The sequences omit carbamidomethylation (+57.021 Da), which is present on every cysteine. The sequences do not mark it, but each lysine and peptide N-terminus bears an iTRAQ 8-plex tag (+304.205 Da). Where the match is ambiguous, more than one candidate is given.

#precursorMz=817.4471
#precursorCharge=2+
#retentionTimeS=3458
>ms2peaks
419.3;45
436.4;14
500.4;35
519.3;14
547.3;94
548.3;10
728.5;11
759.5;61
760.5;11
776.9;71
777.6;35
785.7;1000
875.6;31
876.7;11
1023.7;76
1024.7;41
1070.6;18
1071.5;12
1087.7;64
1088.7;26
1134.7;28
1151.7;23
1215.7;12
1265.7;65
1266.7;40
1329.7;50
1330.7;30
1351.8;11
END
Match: NQPDM[Oxidation]VELLVR
Confidence in the match: 99%
Not ruled out: none
Elemental formula: C63[13C]7H120N19[15N]O22S
Precursor mass error: -0.9 ppm
Share of listed intensity explained: 23%
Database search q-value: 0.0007
What each peak is: y4 at 500.4, y7 at 875.6, y9 at 1087.7, b1 at 419.3, b2 at 547.3, b4 at 759.5, b7 at 1134.7, y9-NH3 at 1070.6, b2 iso1 at 548.3, b4 iso1 at 760.5, y7 iso1 at 876.7, y9-NH3 iso1 at 1071.5, y9 iso1 at 1088.7

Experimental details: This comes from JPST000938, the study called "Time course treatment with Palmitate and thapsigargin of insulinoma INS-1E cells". Sampled organism(s): Rattus rattus. The sample: material: INS-1E insulinoma cells; strain: INS-1E. Protein digestion was performed with trypsin. Data were collected with CID fragmentation on LTQ Orbitrap Velos. MS2 resolution: low (0.5 m/z tolerance).